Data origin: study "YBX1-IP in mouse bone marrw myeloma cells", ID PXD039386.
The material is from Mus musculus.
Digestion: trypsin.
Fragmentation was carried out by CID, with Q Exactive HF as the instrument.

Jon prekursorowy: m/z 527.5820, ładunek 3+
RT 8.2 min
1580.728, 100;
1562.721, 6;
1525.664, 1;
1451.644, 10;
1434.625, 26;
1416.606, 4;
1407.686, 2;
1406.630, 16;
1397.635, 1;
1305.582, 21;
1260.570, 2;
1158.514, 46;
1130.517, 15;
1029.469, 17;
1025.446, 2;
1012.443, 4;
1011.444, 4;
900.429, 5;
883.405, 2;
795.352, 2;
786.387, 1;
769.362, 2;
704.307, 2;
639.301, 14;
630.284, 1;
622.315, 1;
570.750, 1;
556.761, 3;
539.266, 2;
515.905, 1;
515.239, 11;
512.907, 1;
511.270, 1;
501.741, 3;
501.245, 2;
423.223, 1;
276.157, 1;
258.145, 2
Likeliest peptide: [Carbamidomethyl]-RRGETENEEFEK (0.45) or RRGE[Carbamidomethyl]TENEEFEK (0.20)
Matched peaks (top candidate): 276.16: y2 | 423.22: y3 | 795.35: y6 | 1025.45: y8 | 786.39: b6 | 900.43: b7 | 1029.47: b8 | 515.24: b8^2 | 1158.51: b9 | 1305.58: b10 | 1434.63: b11 | 258.15: y2-18 | 539.27: b4-17 | 769.36: b6-17 | 883.41: b7-17 | 1012.44: b8-17 | 570.75: b9-18^2 | 1416.61: b11-18 | 1130.52: a9 | 1406.63: a11 | 1580.73: prec